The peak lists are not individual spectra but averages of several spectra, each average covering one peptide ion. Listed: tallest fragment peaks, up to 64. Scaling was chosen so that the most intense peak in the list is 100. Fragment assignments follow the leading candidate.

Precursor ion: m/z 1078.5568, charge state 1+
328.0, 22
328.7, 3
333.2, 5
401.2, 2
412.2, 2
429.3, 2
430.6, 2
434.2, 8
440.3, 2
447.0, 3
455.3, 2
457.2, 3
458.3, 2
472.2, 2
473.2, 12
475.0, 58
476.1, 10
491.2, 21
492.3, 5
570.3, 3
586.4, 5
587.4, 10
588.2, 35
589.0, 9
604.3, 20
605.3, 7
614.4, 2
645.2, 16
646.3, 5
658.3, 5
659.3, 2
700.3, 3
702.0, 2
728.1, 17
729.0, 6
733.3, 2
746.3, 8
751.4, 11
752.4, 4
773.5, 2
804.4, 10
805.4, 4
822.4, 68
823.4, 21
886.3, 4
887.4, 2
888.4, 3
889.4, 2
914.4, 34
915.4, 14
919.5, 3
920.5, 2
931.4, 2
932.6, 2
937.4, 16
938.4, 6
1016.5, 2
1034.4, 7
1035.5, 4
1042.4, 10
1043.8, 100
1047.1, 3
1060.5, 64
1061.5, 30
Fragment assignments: 328.0: b3, 434.2: y3, 473.2: y4-H2O, 475.0: b4, 476.1: b4 isotope, 491.2: y4, 492.3: y4 isotope, 588.2: b5, 604.3: y5, 605.3: y5 isotope, 645.2: b6, 646.3: b6 isotope, 746.3: b7, 751.4: y6, 752.4: y6 isotope, 804.4: y7-H2O, 805.4: y7-H2O isotope, 822.4: y7, 823.4: y7 isotope, 914.4: b8-H2O, 915.4: b8-H2O isotope, 937.4: y8, 938.4: y8 isotope, 1060.5: prec-H2O
Leading candidate: (+42.01)-VDAFLGTWK
Confidence: confident
Formula: C52H75N11O14
Theoretical neutral mass: 1077.5495 Da
Share of listed intensity explained: 64%
Bonds covered: 7 of 8
From protein: Fatty acid-binding protein, heart (FABP3, P05413)
Position in protein: 2-10
Species: Homo sapiens

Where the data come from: Sample from Homo sapiens. The data were collected using CID fragmentation. Fragment masses are of low resolution, good to about 0.5 m/z.